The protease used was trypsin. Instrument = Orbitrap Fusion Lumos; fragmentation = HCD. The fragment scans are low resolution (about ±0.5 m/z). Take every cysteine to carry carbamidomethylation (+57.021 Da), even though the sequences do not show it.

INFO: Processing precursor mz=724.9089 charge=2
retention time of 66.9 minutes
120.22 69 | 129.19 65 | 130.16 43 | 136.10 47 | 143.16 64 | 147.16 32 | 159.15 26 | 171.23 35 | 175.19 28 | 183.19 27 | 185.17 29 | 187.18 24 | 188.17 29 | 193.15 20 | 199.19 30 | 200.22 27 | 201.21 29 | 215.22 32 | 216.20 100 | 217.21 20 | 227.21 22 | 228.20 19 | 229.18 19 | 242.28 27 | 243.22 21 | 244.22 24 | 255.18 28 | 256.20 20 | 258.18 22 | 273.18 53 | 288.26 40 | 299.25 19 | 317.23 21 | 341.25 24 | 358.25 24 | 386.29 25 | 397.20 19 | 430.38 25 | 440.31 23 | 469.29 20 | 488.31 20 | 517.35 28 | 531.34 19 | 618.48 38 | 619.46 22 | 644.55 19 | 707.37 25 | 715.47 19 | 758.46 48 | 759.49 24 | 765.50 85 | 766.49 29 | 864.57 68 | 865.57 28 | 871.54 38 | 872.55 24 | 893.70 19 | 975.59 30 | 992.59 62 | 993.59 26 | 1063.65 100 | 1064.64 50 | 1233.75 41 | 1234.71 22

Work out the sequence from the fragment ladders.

Precursor m/z 724.9089 at 2+ works out to 1447.803 Da neutral mass.

From the C-terminus, the y series, with water plus one proton (19.018) as its origin:
y1 147.16: +128.14 = K/Q
y3 317.23: +170.07 = a gap that fits A + V, or G + L/I (order open)
y4 430.38: +113.15 = L/I
y5 517.35: +86.97 = S
y6 618.48: +101.13 = T
y7 765.50: +147.02 = F
y8 864.57: +99.07 = V
y9 992.59: +128.02 = K/Q
y10 1063.65: +71.06 = A
y12 1233.75: +170.10 = a gap that fits A + V, or G + L/I (order open)
Remainder from the last y ion to MH+: 215.06 = a gap that fits K/Q + S, or N + T (order open)

From a start of one proton (1.007), the b ions read from the N-terminal end:
b2 216.20: +215.19 = a gap that fits K/Q + S, or N + T (order open)
b3 273.18: +56.98 = G
b4 386.29: +113.11 = L/I

Together the steps give (215.19 Da)GLA(K/Q)VFTSL(170.07 Da)(K/Q), with each open stretch written as its mass. Leu and Ile weigh the same, so both are written L.

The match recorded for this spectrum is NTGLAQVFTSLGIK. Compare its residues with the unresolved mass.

- NT: calculated 215.091, observed 215.19
- GI: calculated 170.106, observed 170.07
Peptide mass: 1447.803 Da (calculated).

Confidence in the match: 99%
Fragment matches: 147.16 is y1; 317.23 is y3; 430.38 is y4; 517.35 is y5; 618.48 is y6; 765.50 is y7; 864.57 is y8; 992.59 is y9; 1063.65 is y10; 1233.75 is y12; 216.20 is b2; 273.18 is b3; 386.29 is b4; 129.19 is y1-H2O; 242.28 is y2-H2O; 299.25 is y3-H2O; 199.19 is b2-NH3; 255.18 is b3-H2O; 440.31 is b5-NH3; 188.17 is a2; 358.25 is a4; 120.22 is imm. F; 766.49 is y7 13C; 865.57 is y8 13C; 993.59 is y9 13C; 1064.64 is y10 13C; 1234.71 is y12 13C